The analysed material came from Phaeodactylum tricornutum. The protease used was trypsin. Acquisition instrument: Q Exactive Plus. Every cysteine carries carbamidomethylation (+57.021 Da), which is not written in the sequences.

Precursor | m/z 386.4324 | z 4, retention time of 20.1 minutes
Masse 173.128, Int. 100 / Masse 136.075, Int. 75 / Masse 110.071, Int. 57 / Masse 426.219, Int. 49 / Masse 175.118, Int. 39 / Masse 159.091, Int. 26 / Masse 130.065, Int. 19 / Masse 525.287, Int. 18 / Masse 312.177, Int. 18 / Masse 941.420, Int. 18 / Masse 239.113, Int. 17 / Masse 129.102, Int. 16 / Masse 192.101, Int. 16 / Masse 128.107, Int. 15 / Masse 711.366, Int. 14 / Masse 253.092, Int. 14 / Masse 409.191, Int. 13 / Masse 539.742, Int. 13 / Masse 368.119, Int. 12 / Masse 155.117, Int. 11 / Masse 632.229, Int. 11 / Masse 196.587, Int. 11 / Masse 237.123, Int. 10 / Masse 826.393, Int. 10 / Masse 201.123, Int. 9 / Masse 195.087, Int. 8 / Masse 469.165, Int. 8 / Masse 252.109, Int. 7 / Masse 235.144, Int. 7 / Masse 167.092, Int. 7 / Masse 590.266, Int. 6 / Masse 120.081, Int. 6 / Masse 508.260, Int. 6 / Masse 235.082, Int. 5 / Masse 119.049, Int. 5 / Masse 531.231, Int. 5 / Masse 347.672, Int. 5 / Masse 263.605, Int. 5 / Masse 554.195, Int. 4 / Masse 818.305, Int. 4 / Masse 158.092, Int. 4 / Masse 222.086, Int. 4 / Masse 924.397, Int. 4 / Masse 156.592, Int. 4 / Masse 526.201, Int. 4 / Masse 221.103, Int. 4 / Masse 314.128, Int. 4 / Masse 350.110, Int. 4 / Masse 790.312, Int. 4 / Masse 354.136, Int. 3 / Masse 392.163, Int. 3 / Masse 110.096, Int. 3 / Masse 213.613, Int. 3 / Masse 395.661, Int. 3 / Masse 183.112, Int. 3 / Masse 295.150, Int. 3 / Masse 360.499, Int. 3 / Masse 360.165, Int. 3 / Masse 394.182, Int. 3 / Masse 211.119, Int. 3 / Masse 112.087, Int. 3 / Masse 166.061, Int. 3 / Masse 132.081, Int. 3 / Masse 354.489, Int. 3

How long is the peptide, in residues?
A total of 12 residues.

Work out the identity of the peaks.
y1 at 175.118, y2 at 312.177, y2++ at 156.592, y3 at 426.219, y3++ at 213.613, y4 at 525.287, y5 at 711.366, y6 at 826.393, y7 at 941.420, y8++ at 539.742, y8+++ at 360.165, y9++ at 590.266, b2 at 201.123, y1-NH3 at 158.092, y2-NH3 at 295.150, y3-NH3 at 409.191, y4-NH3 at 508.260, y5-NH3++ at 347.672, y7-NH3 at 924.397, y8-NH3++ at 531.231, b2-H2O at 183.112, a2 at 173.128, int. TH-CO at 211.119, int. TH-H2O at 221.103, int. TH at 239.113, int. NH at 252.109, int. HD at 253.092, int. HDD at 368.119, int. THDD at 469.165, int. HDDW at 554.195, Imm-H at 110.071, Imm-R-NH3 at 112.087, Imm-Y at 136.075, Imm-W at 159.091, y8+++ isotope at 360.499

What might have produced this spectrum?
TVYTHDDWVNHR
Est. probability: 0.99

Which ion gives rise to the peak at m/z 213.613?
The identity of the m/z 213.613 peak is y3++: the last 3 residues (NHR), charge 2+.

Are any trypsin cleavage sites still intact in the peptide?
Zero missed sites.

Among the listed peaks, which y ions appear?
y1, y2, y3, y4, y5, y6, y7, y8 and y9.